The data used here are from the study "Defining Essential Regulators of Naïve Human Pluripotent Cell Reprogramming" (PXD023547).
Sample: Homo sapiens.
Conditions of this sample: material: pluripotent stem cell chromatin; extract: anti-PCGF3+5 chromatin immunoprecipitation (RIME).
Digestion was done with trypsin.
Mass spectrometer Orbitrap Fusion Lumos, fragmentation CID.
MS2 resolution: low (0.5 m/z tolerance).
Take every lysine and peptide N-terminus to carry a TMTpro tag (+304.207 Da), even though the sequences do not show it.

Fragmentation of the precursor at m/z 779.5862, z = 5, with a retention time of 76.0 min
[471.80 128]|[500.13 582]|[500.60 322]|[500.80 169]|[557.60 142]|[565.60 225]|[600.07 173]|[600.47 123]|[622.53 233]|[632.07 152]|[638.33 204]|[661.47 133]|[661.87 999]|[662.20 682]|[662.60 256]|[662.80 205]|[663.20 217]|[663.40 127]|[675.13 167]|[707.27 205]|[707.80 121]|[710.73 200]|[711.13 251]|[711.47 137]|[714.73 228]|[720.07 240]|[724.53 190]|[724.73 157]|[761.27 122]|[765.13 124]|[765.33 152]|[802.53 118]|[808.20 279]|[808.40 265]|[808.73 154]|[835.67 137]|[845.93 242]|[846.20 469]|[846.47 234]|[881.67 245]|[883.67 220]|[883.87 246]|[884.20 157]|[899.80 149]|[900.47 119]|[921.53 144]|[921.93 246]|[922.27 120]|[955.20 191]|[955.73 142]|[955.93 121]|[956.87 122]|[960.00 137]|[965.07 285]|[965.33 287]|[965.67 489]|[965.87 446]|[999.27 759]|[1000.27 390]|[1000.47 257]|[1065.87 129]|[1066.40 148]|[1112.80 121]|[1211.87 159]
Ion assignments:
ion	m/z
y5	675.13
y8 +PNL	999.27
y8 2+	500.13
y15 2+	955.73
y8 13C	1000.27
Top hit: ADNN[Deamidated]FNKEQQNAFYEILNMPNLNEEQR selected as M+1
Estimated probability: 25%
Next best: ADNNFN[Deamidated]KEQQNAFYEILNMPNLNEEQR selected as M+1 (confidence 5%)
Observed mass: 3892.895 Da (M+1 peak)